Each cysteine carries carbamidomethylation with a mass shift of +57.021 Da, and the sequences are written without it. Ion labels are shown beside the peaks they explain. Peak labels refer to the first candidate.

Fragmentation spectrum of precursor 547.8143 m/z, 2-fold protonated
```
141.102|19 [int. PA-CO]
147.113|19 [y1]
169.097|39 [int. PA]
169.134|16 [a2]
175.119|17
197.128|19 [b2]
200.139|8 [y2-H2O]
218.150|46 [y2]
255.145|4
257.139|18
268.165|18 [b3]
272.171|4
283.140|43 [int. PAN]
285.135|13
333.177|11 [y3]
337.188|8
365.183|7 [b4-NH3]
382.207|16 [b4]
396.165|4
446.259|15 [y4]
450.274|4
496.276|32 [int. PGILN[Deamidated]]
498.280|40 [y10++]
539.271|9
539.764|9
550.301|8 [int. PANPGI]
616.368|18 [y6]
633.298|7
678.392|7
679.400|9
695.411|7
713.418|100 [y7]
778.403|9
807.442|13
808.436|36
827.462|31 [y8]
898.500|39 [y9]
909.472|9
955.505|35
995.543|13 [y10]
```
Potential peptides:
#1 VPANPGILN[Deamidated]AK	99%
Modified residues: deamidation on N9
Chemical formula: C49H83N13O15
Explained intensity: 71%
Bond coverage: 9 of 10
Species: Bdellovibrio bacteriovorus

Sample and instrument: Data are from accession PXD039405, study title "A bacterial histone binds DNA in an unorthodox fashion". Sample conditions: organism: Bdellovibrio bacteriovorus; material: cells; extract: whole cell extract; method: Q Exactive, HCD, 120 min gradient. Cleavage enzyme: trypsin. The peptide ions were fragmented by HCD.